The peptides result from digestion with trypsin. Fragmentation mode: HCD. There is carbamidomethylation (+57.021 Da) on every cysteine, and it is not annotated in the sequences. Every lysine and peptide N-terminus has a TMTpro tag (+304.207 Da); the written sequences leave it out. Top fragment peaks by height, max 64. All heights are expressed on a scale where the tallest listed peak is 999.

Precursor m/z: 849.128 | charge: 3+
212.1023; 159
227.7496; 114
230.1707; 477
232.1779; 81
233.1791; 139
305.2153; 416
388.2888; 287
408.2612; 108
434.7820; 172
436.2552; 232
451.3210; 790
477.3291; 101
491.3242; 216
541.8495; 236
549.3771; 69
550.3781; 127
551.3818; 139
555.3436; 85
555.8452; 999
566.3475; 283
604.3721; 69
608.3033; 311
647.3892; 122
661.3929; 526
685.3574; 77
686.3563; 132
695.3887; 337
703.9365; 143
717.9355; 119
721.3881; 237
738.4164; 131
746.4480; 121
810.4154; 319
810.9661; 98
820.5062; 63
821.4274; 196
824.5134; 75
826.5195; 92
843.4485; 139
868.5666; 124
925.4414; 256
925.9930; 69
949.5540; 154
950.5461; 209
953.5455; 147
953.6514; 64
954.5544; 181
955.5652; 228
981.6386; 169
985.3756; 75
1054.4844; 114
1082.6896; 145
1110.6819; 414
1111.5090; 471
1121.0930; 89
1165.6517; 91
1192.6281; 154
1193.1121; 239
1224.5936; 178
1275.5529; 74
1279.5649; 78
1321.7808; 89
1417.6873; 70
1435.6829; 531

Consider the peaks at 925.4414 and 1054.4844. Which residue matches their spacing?
The distance between the peaks is 129.0430, which fits the residue mass of glutamate (E), 129.0426.

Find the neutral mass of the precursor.
2544.362 Da, where the mass equals 3 times (m/z − 1.00728).

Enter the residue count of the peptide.
Residues: 14.

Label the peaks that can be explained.
451.3210 → y1 +K
566.3475 → y2 +D
695.3887 → y3 +E
810.4154 → y4 +D
925.4414 → y5 +D
1054.4844 → y6 +E
1111.5090 → y7 +G
1224.5936 → y8 +L
1435.6829 → y10 +PN
436.2552 → b1 +M
434.7820 → b2^2 +K
981.6386 → b3 +L
491.3242 → b3^2
1110.6819 → b4 +E
555.8452 → b4^2
604.3721 → b5^2 +P
1321.7808 → b6 +N
661.3929 → b6^2
717.9355 → b7^2 +L
746.4480 → b8^2 +G
810.9661 → b9^2 +E
925.9930 → b11^2 +DD
1417.6873 → y10-H2O
408.2612 → a1
953.6514 → a3
1082.6896 → a4
843.4485 → precursor-NH3^3
212.1023 → PN internal
305.2153 → tag ion

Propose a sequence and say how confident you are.
MKLEPNLGEDDEDK
Certainty: 99%

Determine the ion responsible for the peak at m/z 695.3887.
Ion: y3. m/z: 695.3887. Corresponds to the last 3 residues (EDK), charge 1+.